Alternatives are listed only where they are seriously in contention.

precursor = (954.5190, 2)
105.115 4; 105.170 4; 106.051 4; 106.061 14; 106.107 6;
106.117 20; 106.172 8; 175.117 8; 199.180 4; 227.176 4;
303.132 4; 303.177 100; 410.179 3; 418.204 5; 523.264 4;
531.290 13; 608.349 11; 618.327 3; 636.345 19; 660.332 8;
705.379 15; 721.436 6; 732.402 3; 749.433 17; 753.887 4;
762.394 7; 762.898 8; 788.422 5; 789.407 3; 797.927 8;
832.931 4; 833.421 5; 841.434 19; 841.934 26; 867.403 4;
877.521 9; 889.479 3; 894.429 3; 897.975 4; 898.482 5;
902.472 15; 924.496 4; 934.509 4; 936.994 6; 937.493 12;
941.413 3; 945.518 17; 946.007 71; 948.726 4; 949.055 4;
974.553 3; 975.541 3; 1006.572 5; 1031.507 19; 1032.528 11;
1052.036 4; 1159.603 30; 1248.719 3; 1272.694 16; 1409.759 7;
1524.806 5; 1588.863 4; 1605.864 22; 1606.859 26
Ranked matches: {"LLSANHLKENKELDQR": "99%"}
Modifications: none
Molecular formula: C81H138N26O27
Error: +0.5 ppm
Backbone bonds with an ion: 15 of 15
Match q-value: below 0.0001
Protein's organism: Akkermansia muciniphila
Observed mass: 1907.023 Da
Marked peaks: 175.12 [y1+] | 199.18 [a2+] | 227.18 [b2+] | 303.18 [y2+] | 410.18 [SANH internal] | 418.20 [y3+] | 531.29 [y4+] | 608.35 [a6+] | 618.33 [b6-H2O+] | 636.35 [b6+] | 660.33 [y5+] | 705.38 [y11++] | 721.44 [a7+] | 732.40 [b7-NH3+] | 749.43 [b7+] | 753.89 [y12-NH3++] | 762.39 [y12++] | 762.90 [y12++ isotope] | 788.42 [y6+] | 789.41 [y13-NH3++] | 797.93 [y13++] | 832.93 [y14-NH3++] | 841.43 [y14++] | 841.93 [y14++ isotope] | 877.52 [b8+] | 889.48 [y15-NH3++] | 897.98 [y15++] | 898.48 [y15++ isotope] | 902.47 [y7+] | 945.52 [p-H2O++] | 946.01 [p-NH3++] | 1006.57 [b9+] | 1031.51 [y8+] | 1159.60 [y9+] | 1248.72 [b11+] | 1272.69 [y10+] | 1409.76 [y11+] | 1588.86 [b14-NH3+] | 1605.86 [b14+] | 1606.86 [b14+ isotope]

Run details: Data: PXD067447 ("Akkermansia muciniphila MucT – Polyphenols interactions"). Origin (species): Akkermansia muciniphila ATCC BAA-835. Recorded for this sample: strain: MucT (ATCC BAA-835); material: cells; medium: basal medium; treatment: vehicle control; time: 21 h. enzyme=trypsin. Spectra were recorded on Orbitrap Exploris 480 using HCD fragmentation.